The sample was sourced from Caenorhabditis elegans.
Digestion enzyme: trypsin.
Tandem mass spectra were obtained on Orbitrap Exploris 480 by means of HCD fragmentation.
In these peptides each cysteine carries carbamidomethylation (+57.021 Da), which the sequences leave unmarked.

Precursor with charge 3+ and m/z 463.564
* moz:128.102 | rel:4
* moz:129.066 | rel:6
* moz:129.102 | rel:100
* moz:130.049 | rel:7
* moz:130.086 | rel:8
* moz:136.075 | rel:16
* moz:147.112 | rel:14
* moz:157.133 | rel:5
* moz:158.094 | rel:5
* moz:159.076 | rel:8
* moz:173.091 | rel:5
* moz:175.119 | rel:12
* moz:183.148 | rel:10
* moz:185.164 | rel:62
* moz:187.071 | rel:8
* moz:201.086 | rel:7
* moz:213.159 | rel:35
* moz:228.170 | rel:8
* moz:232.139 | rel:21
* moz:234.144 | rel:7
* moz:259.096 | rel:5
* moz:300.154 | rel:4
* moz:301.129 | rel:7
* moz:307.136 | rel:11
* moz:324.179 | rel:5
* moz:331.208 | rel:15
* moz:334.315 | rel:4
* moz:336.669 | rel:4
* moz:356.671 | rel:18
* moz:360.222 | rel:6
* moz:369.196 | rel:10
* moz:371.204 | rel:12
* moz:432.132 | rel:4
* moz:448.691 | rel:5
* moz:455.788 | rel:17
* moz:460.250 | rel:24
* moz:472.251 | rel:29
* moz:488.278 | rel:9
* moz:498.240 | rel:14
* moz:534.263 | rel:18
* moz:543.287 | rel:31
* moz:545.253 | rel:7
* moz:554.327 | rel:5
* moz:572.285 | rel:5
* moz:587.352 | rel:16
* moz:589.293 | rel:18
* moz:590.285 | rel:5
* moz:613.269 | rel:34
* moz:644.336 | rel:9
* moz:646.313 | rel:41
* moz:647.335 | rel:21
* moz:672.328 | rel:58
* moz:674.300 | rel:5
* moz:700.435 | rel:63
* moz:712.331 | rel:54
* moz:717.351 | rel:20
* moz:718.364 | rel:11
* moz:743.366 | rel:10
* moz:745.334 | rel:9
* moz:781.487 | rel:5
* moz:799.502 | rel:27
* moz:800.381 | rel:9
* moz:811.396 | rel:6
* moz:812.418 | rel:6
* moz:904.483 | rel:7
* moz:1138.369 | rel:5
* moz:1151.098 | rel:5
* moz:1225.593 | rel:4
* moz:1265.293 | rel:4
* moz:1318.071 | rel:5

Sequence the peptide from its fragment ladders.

Neutral precursor mass: 1387.670 Da, from m/z 463.564 at charge 3+.

y series read C-terminus first; origin at water plus a proton (19.018):
y1 175.119: +156.101 = R
y2 232.139: +57.020 = G
y3 331.208: +99.069 = V
y4 460.250: +129.042 = E
y5 589.293: +129.043 = E
y6 646.313: +57.020 = G
y7 717.351: +71.038 = A
Last y -> MH+ (whole peptide): 671.33 = a gap of unknown composition

From a start of one proton (1.007), the b ions read from the N-terminal end:
b(n) 472.251: +471.244 = a gap of unknown composition
b(n) 543.287: +71.036 = A
b(n) 672.328: +129.041 = E
b(n) 743.366: +71.038 = A
b(n) 800.381: +57.015 = G

Combined: [471.244 Da]AEAGEEVGR. These steps give only the mass of each gap.

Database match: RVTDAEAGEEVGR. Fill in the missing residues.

RVTD weighs 471.244, for the gap of 471.244.
Peptide mass: 1387.669 Da (calculated).

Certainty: 99%
Assignments: 175.119 y(1), 232.139 y(2), 331.208 y(3), 460.250 y(4), 589.293 y(5), 646.313 y(6), 717.351 y(7), 472.251 b(4), 543.287 b(5), 672.328 b(6), 336.669 b(6)^2, 743.366 b(7), 800.381 b(8), 158.094 y(1)-17, 644.336 a(6)